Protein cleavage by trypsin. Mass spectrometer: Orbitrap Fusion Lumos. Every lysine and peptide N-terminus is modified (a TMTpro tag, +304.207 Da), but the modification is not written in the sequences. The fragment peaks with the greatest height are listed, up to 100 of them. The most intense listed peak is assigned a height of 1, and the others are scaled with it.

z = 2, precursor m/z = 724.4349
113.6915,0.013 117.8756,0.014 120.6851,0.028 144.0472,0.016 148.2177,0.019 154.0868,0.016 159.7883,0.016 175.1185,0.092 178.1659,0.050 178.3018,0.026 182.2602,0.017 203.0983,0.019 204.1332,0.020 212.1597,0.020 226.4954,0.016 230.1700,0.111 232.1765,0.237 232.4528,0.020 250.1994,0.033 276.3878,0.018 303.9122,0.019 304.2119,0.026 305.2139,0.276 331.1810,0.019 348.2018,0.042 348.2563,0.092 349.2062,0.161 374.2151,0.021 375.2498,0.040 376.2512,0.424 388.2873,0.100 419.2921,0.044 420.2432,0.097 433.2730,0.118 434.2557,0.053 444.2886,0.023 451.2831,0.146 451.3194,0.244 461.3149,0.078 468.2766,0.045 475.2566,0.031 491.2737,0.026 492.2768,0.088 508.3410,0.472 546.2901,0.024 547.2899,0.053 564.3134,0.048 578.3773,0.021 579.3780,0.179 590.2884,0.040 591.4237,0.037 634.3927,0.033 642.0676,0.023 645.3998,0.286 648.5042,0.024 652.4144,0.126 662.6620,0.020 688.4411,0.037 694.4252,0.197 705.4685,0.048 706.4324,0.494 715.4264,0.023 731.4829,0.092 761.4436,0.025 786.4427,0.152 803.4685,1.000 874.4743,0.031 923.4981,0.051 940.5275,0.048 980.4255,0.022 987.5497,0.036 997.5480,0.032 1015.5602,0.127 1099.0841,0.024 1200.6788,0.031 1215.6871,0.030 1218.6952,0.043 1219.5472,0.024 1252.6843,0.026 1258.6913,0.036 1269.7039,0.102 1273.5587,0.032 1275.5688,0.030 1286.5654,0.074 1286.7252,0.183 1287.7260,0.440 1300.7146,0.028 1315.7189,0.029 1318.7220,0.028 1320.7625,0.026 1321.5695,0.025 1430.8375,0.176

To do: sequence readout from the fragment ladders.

The 2+ precursor ion, m/z 724.4349, has neutral mass 1446.855 Da.

Start at 19.018 (water plus a proton) and follow the y series from the C-terminus:
y1 451.3194: +432.3016 = K(+304.21)
y2 508.3410: +57.0216 = G
y3 645.3998: +137.0588 = H
y5 874.4743: +229.0745 = a gap that may be D + N (this step gives no order)
y6 987.5497: +113.0754 = L/I
Last y ion to MH+: 460.31 = R with the terminal +304.21

Reading from the N-terminal end, the b series starts at a proton (1.007):
b1 461.3149: +460.3076 = R with the terminal +304.21
b3 688.4411: +227.1262 = a gap that may be A + R, or L/I + N, or Q + V (this step gives no order)
b4 803.4685: +115.0274 = D
b5 940.5275: +137.0590 = H
b6 997.5480: +57.0205 = G
Interval from the last b ion to the full peptide (MH+ less H2O): 432.30 = K(+304.21)

Between the cleavages of b 688.4411 and y 874.4743, by the precursor mass: 114.05 = N

For the matched peptide, RLNDHGK, the calculated mass is 1446.855 Da. The mass differences alone cannot distinguish L from I.

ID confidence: confident, 98%
Peak assignments:
803.4685,b4
508.3410,y2
645.3998,y3
305.2139,intact tag
451.3194,y1
786.4427,b4-17
461.3149,b1
923.4981,b5-17
940.5275,b5
688.4411,b3
987.5497,y6
997.5480,b6
874.4743,y5
715.4264,precursor-18^2